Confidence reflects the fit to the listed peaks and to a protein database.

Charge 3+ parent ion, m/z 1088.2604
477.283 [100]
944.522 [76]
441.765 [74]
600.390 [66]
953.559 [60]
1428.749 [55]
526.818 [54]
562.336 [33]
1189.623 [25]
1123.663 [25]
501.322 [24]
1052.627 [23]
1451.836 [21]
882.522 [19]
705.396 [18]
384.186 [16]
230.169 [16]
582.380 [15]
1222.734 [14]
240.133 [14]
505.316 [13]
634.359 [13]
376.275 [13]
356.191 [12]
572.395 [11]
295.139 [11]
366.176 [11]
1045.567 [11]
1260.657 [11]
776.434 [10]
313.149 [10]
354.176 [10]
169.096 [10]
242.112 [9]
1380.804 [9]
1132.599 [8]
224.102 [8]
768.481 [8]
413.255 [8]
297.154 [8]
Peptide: [TMT6plex]-LASVPAGGAVAVSAAPGSAAPAAGSTPAAAEEK[TMT6plex]
Chance of being right: 0.99
Modifications: a TMT 6/10/11-plex tag on the N-terminus and a TMT 6/10/11-plex tag on K33
Formula: C136[13C]8H238N36[15N]2O47
Monoisotopic mass: 3261.7611 Da
Error: -0.5 ppm
Share of listed intensity explained: 68%
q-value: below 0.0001
Observed mass: 3261.759 Da
Explained peaks:
944.522	y(7)
600.390	b(4)
953.559	b(9)
1428.749	y(13)
1189.623	y(10)
1123.663	b(11)
501.322	b(3)
1052.627	b(10)
1451.836	b(15)
882.522	b(8)
705.396	y(4)
384.186	int. PGSAA
230.169	whole tag
582.380	b(4)-H2O
1222.734	b(12)
240.133	int. AAP
505.316	y(2)
634.359	y(3)
376.275	y(1)
572.395	a(4)
1045.567	y(8)
1260.657	y(11)
776.434	y(5)
313.149	int. APGS
354.176	int. PAGGA
169.096	int. PA
242.112	int. PGS
1380.804	b(14)
1132.599	y(9)
224.102	int. PGS-H2O
768.481	b(6)
297.154	int. AAPG

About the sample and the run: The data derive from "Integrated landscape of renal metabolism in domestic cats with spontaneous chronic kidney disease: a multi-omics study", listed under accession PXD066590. The sample originates from Felis catus. The proteins had been digested by trypsin. MS used: Orbitrap Fusion Lumos.